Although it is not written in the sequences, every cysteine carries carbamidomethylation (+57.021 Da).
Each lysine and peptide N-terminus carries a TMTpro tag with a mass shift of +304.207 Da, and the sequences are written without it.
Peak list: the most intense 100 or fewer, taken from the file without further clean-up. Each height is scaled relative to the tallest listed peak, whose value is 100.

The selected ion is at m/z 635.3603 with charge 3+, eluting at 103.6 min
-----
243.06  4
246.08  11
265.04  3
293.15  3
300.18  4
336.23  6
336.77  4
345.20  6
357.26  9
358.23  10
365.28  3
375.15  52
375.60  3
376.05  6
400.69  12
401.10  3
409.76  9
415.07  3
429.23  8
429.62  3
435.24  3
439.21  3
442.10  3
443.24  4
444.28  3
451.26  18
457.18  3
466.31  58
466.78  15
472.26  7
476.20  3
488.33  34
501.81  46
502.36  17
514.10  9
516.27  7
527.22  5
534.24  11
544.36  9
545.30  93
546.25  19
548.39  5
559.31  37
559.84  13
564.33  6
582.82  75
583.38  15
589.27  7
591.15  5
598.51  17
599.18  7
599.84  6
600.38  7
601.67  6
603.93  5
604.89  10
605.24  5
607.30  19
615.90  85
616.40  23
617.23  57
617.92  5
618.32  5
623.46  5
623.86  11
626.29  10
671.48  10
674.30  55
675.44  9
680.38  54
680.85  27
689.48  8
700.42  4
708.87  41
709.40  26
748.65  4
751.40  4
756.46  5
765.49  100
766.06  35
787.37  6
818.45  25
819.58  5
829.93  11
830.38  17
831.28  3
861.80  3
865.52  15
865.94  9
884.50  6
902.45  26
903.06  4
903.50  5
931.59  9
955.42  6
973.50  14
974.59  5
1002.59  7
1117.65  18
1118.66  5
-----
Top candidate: GLLTELADLEGIEAR - very strong
Molecular formula: C77[13C]7H143N19[15N]2O28 | Error: +0.2 ppm | Share of listed intensity explained: 57% | Backbone bonds with an ion: 11 of 14 | Protein: Acyl-CoA dehydrogenase (KY5_6350c, A0A291QII2) | Residues: 468-482 | Species: Streptomyces formicae | Observed mass: 1903.059 Da
Peaks accounted for:
b12++	765.49
y5	545.30
b9++	615.90
b6++	466.31
y6	674.30
b10++	680.38
y3	375.15
b7++	501.81
b11++	708.87
b8++	559.31
y4	488.33
y8	902.45
b5	818.45
y5 13C	546.25
b8	1117.65
b14++	865.52
y9	973.50
y2	246.08
b13++	829.93
y3-NH3	358.23
b4-H2O or b10-H2O++	671.48
y6 13C	675.44
y3-H2O	357.26
b6	931.59
b5++	409.76
b4	689.48
b7	1002.59
y7	787.37
b5 13C	819.58
b8 13C	1118.66
y9 13C	974.59

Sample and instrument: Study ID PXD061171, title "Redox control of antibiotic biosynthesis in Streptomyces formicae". Taxonomy: Streptomyces formicae. Protein digestion was performed with trypsin. Instrument used: Orbitrap Eclipse. Fragmentation used: CID. Fragment m/z values are accurate only to about 0.5.